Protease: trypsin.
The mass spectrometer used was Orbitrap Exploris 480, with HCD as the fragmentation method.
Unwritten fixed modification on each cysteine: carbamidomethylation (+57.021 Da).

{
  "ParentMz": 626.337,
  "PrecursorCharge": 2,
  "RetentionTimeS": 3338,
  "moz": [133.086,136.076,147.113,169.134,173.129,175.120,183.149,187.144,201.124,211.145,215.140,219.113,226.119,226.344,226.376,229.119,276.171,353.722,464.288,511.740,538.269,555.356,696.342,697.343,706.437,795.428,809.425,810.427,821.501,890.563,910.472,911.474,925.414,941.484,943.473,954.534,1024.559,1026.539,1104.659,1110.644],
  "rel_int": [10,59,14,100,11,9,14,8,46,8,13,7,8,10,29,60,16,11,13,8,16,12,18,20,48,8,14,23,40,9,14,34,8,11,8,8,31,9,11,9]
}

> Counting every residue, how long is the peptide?
Peptide length = 11 residues.

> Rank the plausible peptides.
VELTLASPYMK (0.99)

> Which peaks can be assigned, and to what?
immonium Y (136.076), y1 (147.113), a2 (201.124), b2 (229.119), y4 (538.269), y6 (696.342), y7 (809.425), y8 (910.472)

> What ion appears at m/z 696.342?
m/z 696.342 corresponds to y6, i.e. the last 6 residues (ASPYMK), charge 1+.

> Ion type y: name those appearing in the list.
y1, y4, y6, y7 and y8.

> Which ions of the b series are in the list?
b2.